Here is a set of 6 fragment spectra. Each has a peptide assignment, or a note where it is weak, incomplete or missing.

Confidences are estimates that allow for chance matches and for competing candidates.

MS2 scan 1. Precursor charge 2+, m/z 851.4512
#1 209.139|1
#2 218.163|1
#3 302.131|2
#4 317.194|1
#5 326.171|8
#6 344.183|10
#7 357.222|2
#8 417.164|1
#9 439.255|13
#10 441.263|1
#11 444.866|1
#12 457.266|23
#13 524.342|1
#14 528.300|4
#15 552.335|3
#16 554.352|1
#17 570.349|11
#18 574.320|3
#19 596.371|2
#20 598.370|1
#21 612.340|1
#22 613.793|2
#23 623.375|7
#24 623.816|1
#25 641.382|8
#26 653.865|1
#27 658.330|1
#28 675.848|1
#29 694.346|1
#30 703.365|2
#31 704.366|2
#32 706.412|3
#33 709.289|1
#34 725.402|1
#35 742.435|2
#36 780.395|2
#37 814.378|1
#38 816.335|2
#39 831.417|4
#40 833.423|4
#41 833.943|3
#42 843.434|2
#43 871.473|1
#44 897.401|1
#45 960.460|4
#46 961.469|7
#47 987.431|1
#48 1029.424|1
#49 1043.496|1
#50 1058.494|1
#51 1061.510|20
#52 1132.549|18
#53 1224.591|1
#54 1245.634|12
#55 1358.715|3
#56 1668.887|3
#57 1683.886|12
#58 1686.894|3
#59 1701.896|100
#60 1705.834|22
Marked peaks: [(574.320, "y6"), (703.365, "y7"), (831.417, "y8"), (960.460, "y9"), (1061.510, "y10"), (1132.549, "y11"), (1245.634, "y12"), (1358.715, "y13"), (344.183, "b2"), (457.266, "b3"), (570.349, "b4"), (641.382, "b5"), (742.435, "b6"), (871.473, "b7"), (1043.496, "y10-H2O"), (326.171, "b2-H2O"), (439.255, "b3-H2O"), (552.335, "b4-H2O"), (623.375, "b5-H2O"), (725.402, "b6-NH3"), (613.793, "b10-NH3^2"), (1701.896, "prec")]
Potential peptides:
1. EK(hib)LLATEQEDAAVAK (fairly high)
Molecular formula: C73H124N18O28
Measured neutral mass: 1700.888 Da

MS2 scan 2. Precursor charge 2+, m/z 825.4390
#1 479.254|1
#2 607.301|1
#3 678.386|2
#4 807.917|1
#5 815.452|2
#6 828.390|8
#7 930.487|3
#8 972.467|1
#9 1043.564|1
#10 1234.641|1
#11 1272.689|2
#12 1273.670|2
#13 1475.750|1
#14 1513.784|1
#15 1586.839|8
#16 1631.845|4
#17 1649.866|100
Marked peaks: [(678.386, "y6"), (815.452, "y7"), (930.487, "y8"), (1043.564, "y9"), (1272.689, "y11"), (479.254, "b3"), (607.301, "b4"), (972.467, "b7"), (1475.750, "b12"), (1649.866, "prec")]
Potential peptides:
1. YK(hib)TQIDHYVGIAR (very low)
Measured neutral mass: 1648.863 Da

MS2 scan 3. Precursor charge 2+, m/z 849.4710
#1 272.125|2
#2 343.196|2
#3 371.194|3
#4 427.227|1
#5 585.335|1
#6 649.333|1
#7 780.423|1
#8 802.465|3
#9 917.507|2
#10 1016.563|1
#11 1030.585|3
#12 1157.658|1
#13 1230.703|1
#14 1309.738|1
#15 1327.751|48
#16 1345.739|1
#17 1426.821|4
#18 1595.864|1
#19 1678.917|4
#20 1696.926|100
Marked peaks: [(917.507, "y7"), (1030.585, "y8"), (1230.703, "y10"), (1345.739, "y11"), (1595.864, "y13"), (780.423, "b7"), (649.333, "b6-H2O"), (1696.926, "prec")]
Potential peptides:
1. THIDTVINALK(hib)TER selected as M+1 (low)
Measured neutral mass: 1696.927 Da (M+1 peak)

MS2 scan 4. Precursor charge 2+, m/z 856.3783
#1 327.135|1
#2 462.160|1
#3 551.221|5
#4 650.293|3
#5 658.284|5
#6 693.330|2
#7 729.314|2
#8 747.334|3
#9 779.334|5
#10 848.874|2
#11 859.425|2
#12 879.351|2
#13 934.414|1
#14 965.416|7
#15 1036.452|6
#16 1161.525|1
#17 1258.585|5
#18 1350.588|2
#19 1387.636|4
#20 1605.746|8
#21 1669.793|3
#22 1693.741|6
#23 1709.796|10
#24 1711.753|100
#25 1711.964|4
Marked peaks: [(551.221, "y4"), (650.293, "y5"), (779.334, "y6"), (965.416, "y7"), (1036.452, "y8"), (747.334, "b6"), (1161.525, "b9"), (658.284, "b5-H2O")]
Potential peptides:
1. MNESK(hib)AWEVDTC(cam)R (fairly high)
Molecular formula: C70H110N20O26S2
Measured neutral mass: 1710.742 Da

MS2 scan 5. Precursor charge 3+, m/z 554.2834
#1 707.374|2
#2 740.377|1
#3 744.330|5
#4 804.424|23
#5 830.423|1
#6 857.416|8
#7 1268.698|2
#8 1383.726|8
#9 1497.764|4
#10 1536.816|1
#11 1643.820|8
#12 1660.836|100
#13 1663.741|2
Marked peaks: [(707.374, "y7"), (804.424, "y8"), (1268.698, "y11"), (1383.726, "y12"), (1497.764, "y13"), (744.330, "b5"), (857.416, "b6"), (740.377, "y13-H2O^2"), (1660.836, "prec")]
Potential peptides:
1. YNDK(hib)HIPGSPFTAK (low)
Measured neutral mass: 1659.828 Da

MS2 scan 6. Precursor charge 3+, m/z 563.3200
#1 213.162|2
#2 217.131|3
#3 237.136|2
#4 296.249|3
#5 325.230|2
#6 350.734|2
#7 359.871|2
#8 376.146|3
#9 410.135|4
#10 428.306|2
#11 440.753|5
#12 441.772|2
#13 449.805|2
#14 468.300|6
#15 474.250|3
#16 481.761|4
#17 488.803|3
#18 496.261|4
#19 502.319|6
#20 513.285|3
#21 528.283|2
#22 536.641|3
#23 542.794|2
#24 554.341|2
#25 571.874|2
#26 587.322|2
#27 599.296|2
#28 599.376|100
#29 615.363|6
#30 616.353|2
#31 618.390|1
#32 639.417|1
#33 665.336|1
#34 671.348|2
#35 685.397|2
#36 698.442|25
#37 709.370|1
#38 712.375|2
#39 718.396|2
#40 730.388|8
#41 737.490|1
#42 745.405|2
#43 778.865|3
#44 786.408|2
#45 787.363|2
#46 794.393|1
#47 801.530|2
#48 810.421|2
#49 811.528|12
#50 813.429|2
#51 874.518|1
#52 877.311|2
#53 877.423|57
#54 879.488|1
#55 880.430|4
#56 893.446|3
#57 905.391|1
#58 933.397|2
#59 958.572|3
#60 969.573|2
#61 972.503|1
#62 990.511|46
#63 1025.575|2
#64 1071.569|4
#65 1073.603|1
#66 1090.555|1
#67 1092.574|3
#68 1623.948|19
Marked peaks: [(502.319, "y4"), (599.376, "y5"), (698.442, "y6"), (811.528, "y7"), (958.572, "y8"), (1073.603, "y9"), (468.300, "b3"), (615.363, "b4"), (730.388, "b5"), (877.423, "b6"), (990.511, "b7"), (237.136, "b2-NH3"), (712.375, "b5-H2O"), (813.429, "b6-CH4SO"), (972.503, "b7-H2O"), (1025.575, "b8-CH4SO"), (1071.569, "b8-H2O"), (410.135, "internal FDM(ox)")]
Potential peptides:
1. RPK(hib)FDM(ox)IVPILEK (fairly high)
Molecular formula: C78H130N18O21S
Measured neutral mass: 1686.938 Da

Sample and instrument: Sample origin: Mus musculus. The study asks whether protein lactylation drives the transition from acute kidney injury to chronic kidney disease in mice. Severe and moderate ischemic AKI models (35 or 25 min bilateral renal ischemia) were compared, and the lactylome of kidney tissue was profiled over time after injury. The protein sample was treated with trypsin for digestion. Instrument for these spectra: timsTOF Pro. Charge deconvolution was applied to those fragments whose charge was readable.